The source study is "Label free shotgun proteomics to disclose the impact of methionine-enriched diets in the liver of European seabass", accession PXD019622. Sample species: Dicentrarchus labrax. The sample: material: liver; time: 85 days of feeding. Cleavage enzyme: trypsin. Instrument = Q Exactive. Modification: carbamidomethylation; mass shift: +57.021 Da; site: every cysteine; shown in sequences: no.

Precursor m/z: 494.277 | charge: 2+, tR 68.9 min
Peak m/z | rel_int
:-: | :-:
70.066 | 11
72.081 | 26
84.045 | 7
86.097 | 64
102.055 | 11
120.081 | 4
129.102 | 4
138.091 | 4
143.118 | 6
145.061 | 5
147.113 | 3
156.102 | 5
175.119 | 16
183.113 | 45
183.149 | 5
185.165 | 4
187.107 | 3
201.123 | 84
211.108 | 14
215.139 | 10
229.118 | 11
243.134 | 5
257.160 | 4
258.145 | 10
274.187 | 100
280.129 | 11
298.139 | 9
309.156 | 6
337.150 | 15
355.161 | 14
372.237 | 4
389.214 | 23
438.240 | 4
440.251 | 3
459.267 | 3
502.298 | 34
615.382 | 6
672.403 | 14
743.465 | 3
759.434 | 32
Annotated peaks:
mz,ion
175.119,y1
274.187,y2
389.214,y3
502.298,y4
615.382,y5
672.403,y6
759.434,y7
229.118,b2
257.160,y2-17
211.108,b2-18
298.139,b3-18
355.161,b4-18
102.055,a1
201.123,a2
145.061,internal-SG
187.107,internal-VS
258.145,internal-SGL
72.081,imm. V
84.045,imm. E-18
86.097,imm. L/I
Likeliest peptide: EVSGLLDVR, very strong
Elemental formula: C42H74N12O15 | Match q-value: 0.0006